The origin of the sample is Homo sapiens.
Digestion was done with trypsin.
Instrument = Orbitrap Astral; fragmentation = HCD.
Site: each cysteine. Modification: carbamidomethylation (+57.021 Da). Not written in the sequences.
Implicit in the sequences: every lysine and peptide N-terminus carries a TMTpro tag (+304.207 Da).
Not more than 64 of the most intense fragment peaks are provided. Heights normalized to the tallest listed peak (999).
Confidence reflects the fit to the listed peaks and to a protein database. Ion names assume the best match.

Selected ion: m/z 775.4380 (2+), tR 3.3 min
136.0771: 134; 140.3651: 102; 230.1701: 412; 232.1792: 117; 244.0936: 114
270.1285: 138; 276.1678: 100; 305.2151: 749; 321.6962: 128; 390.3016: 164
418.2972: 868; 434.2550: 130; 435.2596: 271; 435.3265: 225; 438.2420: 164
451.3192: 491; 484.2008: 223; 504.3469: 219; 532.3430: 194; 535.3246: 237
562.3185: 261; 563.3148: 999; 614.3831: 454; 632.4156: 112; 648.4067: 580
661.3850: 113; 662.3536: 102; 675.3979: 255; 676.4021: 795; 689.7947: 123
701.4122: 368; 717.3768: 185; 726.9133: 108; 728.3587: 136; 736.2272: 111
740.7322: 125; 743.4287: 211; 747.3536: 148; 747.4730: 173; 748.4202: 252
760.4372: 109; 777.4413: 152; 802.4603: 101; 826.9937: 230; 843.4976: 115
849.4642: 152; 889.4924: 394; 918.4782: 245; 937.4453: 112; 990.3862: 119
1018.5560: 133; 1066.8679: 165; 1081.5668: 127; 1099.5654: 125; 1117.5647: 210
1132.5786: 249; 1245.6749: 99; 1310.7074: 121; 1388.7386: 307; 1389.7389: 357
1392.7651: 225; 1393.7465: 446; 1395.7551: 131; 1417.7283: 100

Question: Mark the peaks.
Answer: y1 451.3192; y2 614.3831; y3 701.4122; y4 802.4603; y5 889.4924; y7 1132.5786; b1 418.2972; b2 532.3430; b3 661.3850; b4 748.4202; b5 849.4642; b7 1099.5654; b6-H2O 918.4782; b7-H2O 1081.5668; a1 390.3016; a2 504.3469; immonium Y 136.0771; intact tag 305.2151

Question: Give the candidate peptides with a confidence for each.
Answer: LNESTSYK, almost certain, 99%

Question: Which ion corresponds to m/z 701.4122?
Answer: m/z 701.4122 is assigned as y3, that is, the last 3 residues (SYK), charge 1+.

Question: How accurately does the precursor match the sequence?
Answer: That is an error of -1.9 ppm, since the calculated m/z is 775.4395.